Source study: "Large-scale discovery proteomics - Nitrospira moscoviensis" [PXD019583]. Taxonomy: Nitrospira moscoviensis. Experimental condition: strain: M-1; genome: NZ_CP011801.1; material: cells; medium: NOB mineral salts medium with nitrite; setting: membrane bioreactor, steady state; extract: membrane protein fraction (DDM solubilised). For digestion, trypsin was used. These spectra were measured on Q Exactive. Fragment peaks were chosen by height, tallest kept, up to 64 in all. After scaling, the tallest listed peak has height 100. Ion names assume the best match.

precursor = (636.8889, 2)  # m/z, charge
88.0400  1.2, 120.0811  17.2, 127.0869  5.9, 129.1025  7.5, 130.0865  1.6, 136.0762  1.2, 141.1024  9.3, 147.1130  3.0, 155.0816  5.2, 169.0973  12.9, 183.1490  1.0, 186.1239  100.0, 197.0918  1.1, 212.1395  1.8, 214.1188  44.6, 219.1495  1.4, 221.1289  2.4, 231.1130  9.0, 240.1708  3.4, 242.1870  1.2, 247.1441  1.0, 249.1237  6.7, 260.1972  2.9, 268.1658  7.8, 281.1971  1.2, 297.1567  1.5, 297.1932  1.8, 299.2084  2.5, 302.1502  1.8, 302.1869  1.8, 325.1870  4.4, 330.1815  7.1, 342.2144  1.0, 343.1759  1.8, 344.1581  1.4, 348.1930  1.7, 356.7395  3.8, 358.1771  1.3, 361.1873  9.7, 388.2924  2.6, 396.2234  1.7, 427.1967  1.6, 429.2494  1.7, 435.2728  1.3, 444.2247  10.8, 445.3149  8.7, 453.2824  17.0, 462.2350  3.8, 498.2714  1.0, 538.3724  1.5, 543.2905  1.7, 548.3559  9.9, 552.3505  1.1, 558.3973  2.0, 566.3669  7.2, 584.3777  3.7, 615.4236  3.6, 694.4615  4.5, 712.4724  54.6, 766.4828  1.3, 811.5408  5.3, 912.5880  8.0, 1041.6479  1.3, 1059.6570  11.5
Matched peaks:
- immonium F, 120.0811
- PG-CO internal, 127.0869
- y1-H2O+, 129.1025
- y1-NH3+, 130.0865
- y1+, 147.1130
- PG internal, 155.0816
- a2+, 186.1239
- b2-NH3+, 197.0918
- b2+, 214.1188
- VF-CO internal, 219.1495
- FT-CO internal, 221.1289
- FT-H2O internal, 231.1130
- y2-H2O+, 242.1870
- VF internal, 247.1441
- FT internal, 249.1237
- y2+, 260.1972
- PGI internal, 268.1658
- IGK internal, 299.2084
- PGIG internal, 325.1870
- VFT-H2O internal, 330.1815
- b3-H2O+, 343.1759
- b3-NH3+, 344.1581
- VFT internal, 348.1930
- y7++, 356.7395
- b3+, 361.1873
- y3+, 388.2924
- b4-H2O+, 444.2247
- y4+, 445.3149
- PGIGK internal, 453.2824
- b4+, 462.2350
- b5-H2O+, 543.2905
- y5+, 558.3973
- PGIGKL internal, 566.3669
- y6+, 615.4236
- y7+, 712.4724
- y8+, 811.5408
- y9+, 912.5880
- y10-H2O+, 1041.6479
- y10+, 1059.6570
Possible peptides: {"NVFTVPGIGKLK": "99%"}
PTMs: none | Elemental formula: C60H101N15O15 | Mass error: +2.4 ppm | Intensity explained: 85% | Cleavages seen: 10 of 11 | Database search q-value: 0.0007 | Source protein: Viral histone-like protein (hupB, A0A0K2GIF8) | Position in protein: 42-53 | Species: Nitrospira moscoviensis | Order taken from the database: N1-V2